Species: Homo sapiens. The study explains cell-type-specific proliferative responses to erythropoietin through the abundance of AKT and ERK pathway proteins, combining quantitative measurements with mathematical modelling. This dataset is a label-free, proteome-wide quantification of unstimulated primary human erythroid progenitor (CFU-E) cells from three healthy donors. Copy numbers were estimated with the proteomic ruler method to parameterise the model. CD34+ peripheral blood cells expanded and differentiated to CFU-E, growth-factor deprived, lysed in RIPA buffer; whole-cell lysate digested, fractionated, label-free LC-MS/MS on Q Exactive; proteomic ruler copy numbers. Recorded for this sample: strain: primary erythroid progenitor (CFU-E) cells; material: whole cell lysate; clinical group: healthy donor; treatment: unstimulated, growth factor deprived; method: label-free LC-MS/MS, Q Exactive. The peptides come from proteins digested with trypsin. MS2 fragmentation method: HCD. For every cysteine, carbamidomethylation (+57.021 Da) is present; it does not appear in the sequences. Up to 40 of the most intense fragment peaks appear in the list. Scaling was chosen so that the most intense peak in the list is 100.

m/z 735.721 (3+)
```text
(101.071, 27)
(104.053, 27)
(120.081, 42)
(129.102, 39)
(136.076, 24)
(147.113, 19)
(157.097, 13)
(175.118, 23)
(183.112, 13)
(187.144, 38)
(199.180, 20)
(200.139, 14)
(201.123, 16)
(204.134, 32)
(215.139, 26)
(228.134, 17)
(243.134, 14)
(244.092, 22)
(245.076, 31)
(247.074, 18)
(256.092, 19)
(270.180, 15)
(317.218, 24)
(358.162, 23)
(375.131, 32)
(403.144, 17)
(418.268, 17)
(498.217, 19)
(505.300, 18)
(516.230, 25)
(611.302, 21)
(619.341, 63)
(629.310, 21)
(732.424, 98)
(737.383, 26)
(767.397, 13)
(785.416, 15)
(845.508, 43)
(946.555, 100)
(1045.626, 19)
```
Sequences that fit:
#1 GTDELLGVMDQVTIINSTLGK at M+1 | 90%
Mods: none
Calculated mass: 2203.1406 Da
Matched intensity: 85%
Cleavages seen: 13 of 20
From protein: 2-amino-3-ketobutyrate coenzyme A ligase, mitochondrial (GCAT, O75600)
Location: 245-265
Organism: Homo sapiens
Neutral mass: 2204.141 Da (M+1 peak)
Fragment annotation:
101.071: Q immonium
104.053: M immonium
129.102: y1-H2O
147.113: y1
157.097: int. GV
187.144: int. TI-CO
200.139: int. QV-CO
201.123: y4-NH3^2
204.134: y2
215.139: int. TI
228.134: int. QV
243.134: int. EL
244.092: int. DQ
245.076: int. DE
247.074: int. MD
256.092: b3-H2O
270.180: int. LGV
317.218: y3
358.162: int. DEL
375.131: int. MDQ
403.144: b4
418.268: y4
498.217: b5-H2O
505.300: y5
516.230: b5
611.302: b6-H2O
619.341: y6
629.310: b6
732.424: y7
767.397: b8-H2O
845.508: y8
946.555: y9
1045.626: y10